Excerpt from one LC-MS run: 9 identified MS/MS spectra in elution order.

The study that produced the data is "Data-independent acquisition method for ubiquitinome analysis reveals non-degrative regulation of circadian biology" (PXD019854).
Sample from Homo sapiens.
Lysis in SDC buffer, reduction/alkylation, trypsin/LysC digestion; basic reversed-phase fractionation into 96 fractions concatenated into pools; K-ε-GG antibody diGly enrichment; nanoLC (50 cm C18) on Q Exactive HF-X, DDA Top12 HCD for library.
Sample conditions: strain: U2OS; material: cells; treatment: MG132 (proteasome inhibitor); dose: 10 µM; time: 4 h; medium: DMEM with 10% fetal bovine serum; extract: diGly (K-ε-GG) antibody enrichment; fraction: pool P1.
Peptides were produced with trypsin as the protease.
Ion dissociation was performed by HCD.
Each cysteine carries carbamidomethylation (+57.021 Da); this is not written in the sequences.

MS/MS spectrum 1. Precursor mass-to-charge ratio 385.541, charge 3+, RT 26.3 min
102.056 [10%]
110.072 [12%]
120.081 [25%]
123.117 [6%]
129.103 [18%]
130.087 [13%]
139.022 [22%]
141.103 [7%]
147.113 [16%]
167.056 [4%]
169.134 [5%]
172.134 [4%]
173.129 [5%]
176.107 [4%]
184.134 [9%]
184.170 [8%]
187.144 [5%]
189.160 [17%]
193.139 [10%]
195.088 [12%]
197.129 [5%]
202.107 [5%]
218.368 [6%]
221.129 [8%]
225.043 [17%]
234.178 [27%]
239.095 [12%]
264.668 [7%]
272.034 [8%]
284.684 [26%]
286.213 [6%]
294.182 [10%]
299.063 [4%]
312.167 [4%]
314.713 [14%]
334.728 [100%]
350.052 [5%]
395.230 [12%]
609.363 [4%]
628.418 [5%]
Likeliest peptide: K(gg)SSETLTFK
Chance of being right: 0.99
PTMs: a diglycine remnant of ubiquitin on K1
Peak assignments:
  102.056 immonium E
  120.081 immonium F
  129.103 y1-H2O
  130.087 y1-NH3
  147.113 y1
  294.182 y2
  312.167 b2-H2O
  395.230 y3
  609.363 y5

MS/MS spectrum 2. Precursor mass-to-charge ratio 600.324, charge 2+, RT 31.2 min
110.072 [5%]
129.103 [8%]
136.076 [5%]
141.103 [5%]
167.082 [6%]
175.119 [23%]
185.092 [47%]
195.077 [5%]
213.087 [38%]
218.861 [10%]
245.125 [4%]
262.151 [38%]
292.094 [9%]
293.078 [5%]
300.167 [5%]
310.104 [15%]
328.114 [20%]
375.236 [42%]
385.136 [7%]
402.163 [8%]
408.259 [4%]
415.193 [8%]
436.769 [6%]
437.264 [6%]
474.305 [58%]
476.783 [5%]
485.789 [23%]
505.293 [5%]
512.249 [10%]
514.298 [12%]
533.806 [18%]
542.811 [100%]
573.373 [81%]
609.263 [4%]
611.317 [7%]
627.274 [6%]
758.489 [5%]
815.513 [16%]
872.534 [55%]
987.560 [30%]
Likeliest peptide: DPDGK(gg)VVLSR
Chance of being right: 0.99
PTMs: a diglycine remnant of ubiquitin on K5
Peak assignments:
  175.119 y1
  185.092 a2
  195.077 b2-H2O
  213.087 b2
  245.125 y2-NH3
  262.151 y2
  300.167 internal GK(gg)
  310.104 b3-H2O
  328.114 b3
  375.236 y3
  385.136 b4
  408.259 y6^2+
  415.193 internal DGK(gg)
  436.769 y7^2+
  474.305 y4
  512.249 internal PDGK(gg)
  533.806 y9-H2O^2+
  542.811 y9^2+
  573.373 y5
  609.263 b5-H2O
  611.317 internal PDGK(gg)V
  627.274 b5
  815.513 y6
  872.534 y7
  987.560 y8

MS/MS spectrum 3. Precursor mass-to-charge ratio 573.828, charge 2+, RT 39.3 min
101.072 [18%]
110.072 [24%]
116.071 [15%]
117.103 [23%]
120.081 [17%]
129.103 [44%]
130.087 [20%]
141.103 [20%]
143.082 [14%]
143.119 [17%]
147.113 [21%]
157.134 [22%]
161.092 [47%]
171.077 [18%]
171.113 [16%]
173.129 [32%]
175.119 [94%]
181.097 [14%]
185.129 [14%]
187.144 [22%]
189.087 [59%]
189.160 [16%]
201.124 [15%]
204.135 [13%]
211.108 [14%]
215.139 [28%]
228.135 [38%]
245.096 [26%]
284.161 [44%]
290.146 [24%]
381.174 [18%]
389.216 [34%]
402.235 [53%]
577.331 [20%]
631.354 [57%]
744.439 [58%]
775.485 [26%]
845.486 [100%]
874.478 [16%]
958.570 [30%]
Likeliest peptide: TSLTLK(gg)VDR
Chance of being right: 0.99
PTMs: a diglycine remnant of ubiquitin on K6
Peak assignments:
  161.092 a2
  171.077 b2-H2O
  173.129 internal SL-CO
  175.119 y1
  187.144 internal LT-CO
  189.087 b2
  201.124 internal SL
  215.139 internal LT
  284.161 b3-H2O
  290.146 y2
  389.216 y3
  631.354 y4
  744.439 y5
  845.486 y6
  958.570 y7

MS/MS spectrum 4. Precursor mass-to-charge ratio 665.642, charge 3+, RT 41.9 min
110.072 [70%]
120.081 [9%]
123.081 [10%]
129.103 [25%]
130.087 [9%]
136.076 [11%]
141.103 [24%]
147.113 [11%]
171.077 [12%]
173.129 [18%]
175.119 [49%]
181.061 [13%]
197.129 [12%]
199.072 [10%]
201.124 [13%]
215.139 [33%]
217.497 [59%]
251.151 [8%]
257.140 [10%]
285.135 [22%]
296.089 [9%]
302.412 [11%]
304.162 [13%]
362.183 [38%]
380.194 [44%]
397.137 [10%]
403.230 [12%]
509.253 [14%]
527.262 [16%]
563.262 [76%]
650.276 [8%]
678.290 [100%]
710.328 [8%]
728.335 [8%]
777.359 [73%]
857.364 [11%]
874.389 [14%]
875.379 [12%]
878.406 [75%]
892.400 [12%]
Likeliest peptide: ELHFSNM(ox)K(gg)TVDCVER
Chance of being right: 0.99
PTMs: oxidation on M7 and a diglycine remnant of ubiquitin on K8
Peak assignments:
  110.072 immonium H
  120.081 immonium F
  173.129 internal TV-CO
  175.119 y1
  201.124 internal TV
  215.139 a2
  251.151 internal LH
  257.140 internal HF-CO
  285.135 internal HF
  304.162 y2
  362.183 b3-H2O
  380.194 b3
  403.230 y3
  509.253 b4-H2O
  527.262 b4
  563.262 y4
  678.290 y5
  710.328 b6-H2O
  728.335 b6
  777.359 y6
  857.364 b7-H2O
  875.379 b7
  878.406 y7

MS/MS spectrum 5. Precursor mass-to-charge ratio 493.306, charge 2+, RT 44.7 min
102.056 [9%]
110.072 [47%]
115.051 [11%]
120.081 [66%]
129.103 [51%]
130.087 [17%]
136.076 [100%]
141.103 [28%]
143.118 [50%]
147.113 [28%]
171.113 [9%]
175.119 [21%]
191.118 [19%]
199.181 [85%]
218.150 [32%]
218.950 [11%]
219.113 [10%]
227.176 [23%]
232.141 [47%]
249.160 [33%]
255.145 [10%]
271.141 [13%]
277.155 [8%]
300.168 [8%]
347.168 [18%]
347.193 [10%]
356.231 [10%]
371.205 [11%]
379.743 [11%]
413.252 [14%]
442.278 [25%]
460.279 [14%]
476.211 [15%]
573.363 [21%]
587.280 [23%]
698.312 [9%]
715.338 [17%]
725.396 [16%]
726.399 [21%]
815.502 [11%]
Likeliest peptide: GLK(gg)LLEAK
Chance of being right: 0.99
PTMs: a diglycine remnant of ubiquitin on K3
Peak assignments:
  102.056 immonium E
  129.103 y1-H2O
  130.087 y1-NH3
  143.118 a2
  147.113 y1
  171.113 b2
  218.150 y2
  347.193 y3
  413.252 b3
  460.279 y4
  573.363 y5
  815.502 y6

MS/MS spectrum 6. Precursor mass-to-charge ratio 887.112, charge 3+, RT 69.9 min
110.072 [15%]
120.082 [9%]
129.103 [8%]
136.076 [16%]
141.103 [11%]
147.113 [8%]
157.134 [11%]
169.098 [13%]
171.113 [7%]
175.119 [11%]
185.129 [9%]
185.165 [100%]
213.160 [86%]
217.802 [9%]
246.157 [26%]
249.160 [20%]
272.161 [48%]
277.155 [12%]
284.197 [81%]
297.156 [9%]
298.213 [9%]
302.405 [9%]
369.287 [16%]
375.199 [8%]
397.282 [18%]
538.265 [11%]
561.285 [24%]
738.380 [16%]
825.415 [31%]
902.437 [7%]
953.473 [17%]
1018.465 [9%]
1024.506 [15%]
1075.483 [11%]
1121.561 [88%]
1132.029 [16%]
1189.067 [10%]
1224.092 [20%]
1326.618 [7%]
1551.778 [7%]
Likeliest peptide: LVALLDCAHDSTK(gg)PAQSSLYEAR
Chance of being right: 0.99
PTMs: a diglycine remnant of ubiquitin on K13
Peak assignments:
  110.072 immonium H
  136.076 immonium Y
  141.103 internal PA-CO
  157.134 internal AL-CO
  169.098 internal PA
  171.113 internal VA
  175.119 y1
  185.129 internal AL
  185.165 a2
  213.160 b2
  246.157 y2
  249.160 internal LY-CO
  277.155 internal LY
  284.197 b3
  297.156 internal PAQ
  298.213 internal ALL
  369.287 a4
  375.199 y3
  397.282 b4
  538.265 y4
  561.285 y10^2+
  738.380 y6
  825.415 y7
  902.437 y15^2+
  953.473 y8
  1024.506 y9
  1075.483 y18^2+
  1121.561 y10
  1132.029 y19^2+
  1224.092 y21^2+
  1551.778 y13

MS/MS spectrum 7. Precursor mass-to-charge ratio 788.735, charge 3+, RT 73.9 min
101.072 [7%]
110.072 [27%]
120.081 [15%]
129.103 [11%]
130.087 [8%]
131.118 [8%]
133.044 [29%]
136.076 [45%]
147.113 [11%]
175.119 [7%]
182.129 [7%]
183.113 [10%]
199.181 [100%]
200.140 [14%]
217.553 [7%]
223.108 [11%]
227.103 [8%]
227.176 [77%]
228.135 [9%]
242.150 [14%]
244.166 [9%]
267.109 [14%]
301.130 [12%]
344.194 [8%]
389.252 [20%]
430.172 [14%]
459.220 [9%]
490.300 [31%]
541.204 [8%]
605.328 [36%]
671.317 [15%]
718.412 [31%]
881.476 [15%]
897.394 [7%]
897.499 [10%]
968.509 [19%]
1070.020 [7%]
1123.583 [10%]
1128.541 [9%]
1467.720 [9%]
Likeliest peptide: LLIQYHEPELCSYLDTK(gg)K
Chance of being right: 0.99
PTMs: a diglycine remnant of ubiquitin on K17
Peak assignments:
  101.072 immonium Q
  110.072 immonium H
  129.103 y1-H2O
  130.087 y1-NH3
  133.044 immonium C(cam)
  136.076 immonium Y
  147.113 y1
  199.181 a2
  227.103 internal EP
  227.176 b2
  242.150 internal IQ
  267.109 internal HE
  301.130 internal YH
  344.194 internal TK(gg)
  389.252 y2
  430.172 internal YHE
  459.220 internal DTK(gg)
  490.300 y3
  605.328 y4
  718.412 y5
  881.476 y6
  968.509 y7
  1123.583 b9
  1128.541 y8
  1467.720 y11

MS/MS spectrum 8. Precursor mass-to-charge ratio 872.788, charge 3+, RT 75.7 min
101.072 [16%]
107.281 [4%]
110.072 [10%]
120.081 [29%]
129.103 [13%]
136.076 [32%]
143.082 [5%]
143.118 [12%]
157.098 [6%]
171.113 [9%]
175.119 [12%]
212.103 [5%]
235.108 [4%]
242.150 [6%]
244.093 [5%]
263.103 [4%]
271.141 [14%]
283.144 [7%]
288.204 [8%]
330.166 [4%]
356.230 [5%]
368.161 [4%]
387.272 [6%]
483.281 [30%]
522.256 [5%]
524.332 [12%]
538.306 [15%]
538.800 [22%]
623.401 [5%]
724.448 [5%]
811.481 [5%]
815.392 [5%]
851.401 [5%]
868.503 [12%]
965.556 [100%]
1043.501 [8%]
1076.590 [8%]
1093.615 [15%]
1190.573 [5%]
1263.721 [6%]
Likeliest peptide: LK(gg)DDQTLDFYGIQPGSTVHVLR
Chance of being right: 0.99
PTMs: a diglycine remnant of ubiquitin on K2
Peak assignments:
  101.072 immonium Q
  110.072 immonium H
  120.081 immonium F
  136.076 immonium Y
  143.118 internal GI-CO
  171.113 internal GI
  175.119 y1
  235.108 internal DF-CO
  242.150 internal IQ
  244.093 internal DQ
  263.103 internal DF
  283.144 internal QPG
  288.204 y2
  330.166 internal TLD
  356.230 b2
  368.161 internal FYG
  387.272 y3
  483.281 y9^2+
  522.256 b8^2+
  524.332 y4
  538.306 y10-H2O^2+
  538.800 y10-NH3^2+
  623.401 y5
  724.448 y6
  811.481 y7
  815.392 b6
  868.503 y8
  965.556 y9
  1043.501 b8
  1076.590 y10-NH3
  1093.615 y10
  1190.573 b9
  1263.721 y12

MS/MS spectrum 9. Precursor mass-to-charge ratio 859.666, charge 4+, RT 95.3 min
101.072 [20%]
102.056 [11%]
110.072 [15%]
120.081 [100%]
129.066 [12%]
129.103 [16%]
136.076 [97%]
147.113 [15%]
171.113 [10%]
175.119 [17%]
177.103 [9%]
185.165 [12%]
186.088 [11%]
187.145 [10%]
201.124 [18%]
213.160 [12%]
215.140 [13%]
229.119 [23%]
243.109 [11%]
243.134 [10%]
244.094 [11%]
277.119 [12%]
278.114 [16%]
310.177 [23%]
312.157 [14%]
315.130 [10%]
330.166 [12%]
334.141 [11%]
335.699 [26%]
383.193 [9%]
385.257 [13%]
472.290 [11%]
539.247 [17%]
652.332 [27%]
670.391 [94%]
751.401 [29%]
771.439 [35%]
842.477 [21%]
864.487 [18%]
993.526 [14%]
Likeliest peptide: LDTAYDDLGNSGHFTIIYNQGFEIVLNDYK
Chance of being right: 0.90
PTMs: none
Peak assignments:
  101.072 immonium Q
  102.056 immonium E
  110.072 immonium H
  120.081 immonium F
  129.103 y1-H2O
  136.076 immonium Y
  147.113 y1
  171.113 internal LG
  185.165 internal IV-CO
  186.088 internal QG
  187.145 internal TI-CO
  201.124 a2
  213.160 internal IV
  215.140 internal TI
  229.119 b2
  243.109 internal NQ
  243.134 internal EI
  277.119 internal FE
  278.114 internal YN
  310.177 y2
  312.157 b3-H2O
  330.166 b3
  334.141 internal GFE
  383.193 b4-H2O
  539.247 y4
  652.332 y5
  751.401 y6
  864.487 y7
  993.526 y8